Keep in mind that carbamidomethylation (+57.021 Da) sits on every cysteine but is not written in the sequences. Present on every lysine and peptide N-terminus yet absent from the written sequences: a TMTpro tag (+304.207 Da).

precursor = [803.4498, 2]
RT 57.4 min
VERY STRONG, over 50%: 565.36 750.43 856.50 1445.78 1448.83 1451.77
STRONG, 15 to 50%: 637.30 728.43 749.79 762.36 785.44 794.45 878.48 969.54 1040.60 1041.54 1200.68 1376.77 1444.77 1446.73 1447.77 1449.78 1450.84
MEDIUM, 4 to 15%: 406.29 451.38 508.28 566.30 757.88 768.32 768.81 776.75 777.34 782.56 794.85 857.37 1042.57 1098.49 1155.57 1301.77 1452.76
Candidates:
1. TCAIGAYGGK: 99%
PTMs: only the fixed ones; Chemical formula: C58[13C]14H118N14[15N]4O20S; Theoretical neutral mass: 1604.8842 Da; Error: +0.6 ppm; Explained intensity: 52%; Cleavages seen: 8 of 9; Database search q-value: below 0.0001; From protein: Ribose ABC transport system, periplasmic ribose-binding protein RbsB (KY5_7372c, A0A291QKP0); Species: Streptomyces formicae; Observed mass: 1604.885 Da
Labelled peaks: b4 (750.43); y6 (856.50); y3 (565.36); y4 (728.43); b6 (878.48); b7 (1041.54); b3 (637.30); precursor-H2O^2 (794.45); y9 (1200.68); y7 (969.54); y8 (1040.60); b1 (406.29); y6 isotope (857.37); y1 (451.38); y2 (508.28); b9 (1155.57); b2 (566.30); b8 (1098.49); b7 isotope (1042.57)

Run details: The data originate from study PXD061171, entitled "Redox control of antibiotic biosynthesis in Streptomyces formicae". This sample is of Streptomyces formicae origin. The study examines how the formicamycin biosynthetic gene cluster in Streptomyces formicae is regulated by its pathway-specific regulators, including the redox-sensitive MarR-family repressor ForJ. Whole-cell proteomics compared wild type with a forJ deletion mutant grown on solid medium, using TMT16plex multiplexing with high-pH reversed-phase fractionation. Sample conditions: material: whole-cell biomass; medium: SFM agar; time: 5 days growth. Proteolysis was carried out with trypsin. The spectra come from Orbitrap Eclipse, and fragmentation was by CID. Fragment tolerance: 0.5 m/z.